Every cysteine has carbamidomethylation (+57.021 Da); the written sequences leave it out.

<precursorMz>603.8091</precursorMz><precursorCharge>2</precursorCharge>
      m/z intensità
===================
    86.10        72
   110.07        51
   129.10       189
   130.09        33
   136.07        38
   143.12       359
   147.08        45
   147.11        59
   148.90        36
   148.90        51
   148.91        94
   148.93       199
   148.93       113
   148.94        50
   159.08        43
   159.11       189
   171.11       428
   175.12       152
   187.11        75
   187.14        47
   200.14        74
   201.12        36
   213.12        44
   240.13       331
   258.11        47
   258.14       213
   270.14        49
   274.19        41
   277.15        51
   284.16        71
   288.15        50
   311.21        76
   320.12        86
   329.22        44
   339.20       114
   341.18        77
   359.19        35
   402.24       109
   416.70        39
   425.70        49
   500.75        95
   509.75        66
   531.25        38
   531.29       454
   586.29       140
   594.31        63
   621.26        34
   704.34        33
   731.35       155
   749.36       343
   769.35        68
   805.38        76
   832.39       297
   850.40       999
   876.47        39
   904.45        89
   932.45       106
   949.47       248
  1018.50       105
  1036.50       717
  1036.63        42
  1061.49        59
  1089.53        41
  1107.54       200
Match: VASVTW(+31.99)EQVR
Reliability: 0.90
Calculated monoisotopic mass: 1205.6041 Da | Precursor mass error: -0.3 ppm | Intensity explained: 73% | Bonds covered: 9 of 9 | Species: Prevotella intermedia | Precursor neutral mass: 1205.604 Da | Residues whose order the peaks leave open: none
Annotated peaks:
y_1: 175.12
y_2: 274.19
y_3: 402.24
y_4: 531.29
y_5: 749.36
y_6: 850.40
y_6(2+): 425.70
y_7: 949.47
y_8: 1036.50
y_9: 1107.54
b_2: 171.11
b_3: 258.14
y_5-H2O: 731.35
y_6-H2O: 832.39
y_6-H2O(2+): 416.70
y_7-NH3: 932.45
y_8-H2O: 1018.50
y_8-H2O(2+): 509.75
y_9-H2O: 1089.53
b_3-H2O: 240.13
b_4-H2O: 339.20
a_2: 143.12
int(AS): 159.08
int(SV-CO): 159.11
int(SV): 187.11
int(VT): 201.12
int(EQ): 258.11
int(SVT-H2O): 270.14
int(SVT): 288.15
int(TW(+31.99)): 320.12
int(ASVT): 359.19

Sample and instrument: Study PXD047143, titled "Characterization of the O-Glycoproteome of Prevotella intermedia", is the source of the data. This one is from Prevotella intermedia ATCC 25611 = DSM 20706. Conditions of this sample: strain: ATCC 25611. The proteins were cleaved with trypsin. Mass spectrometer: Orbitrap Fusion Lumos.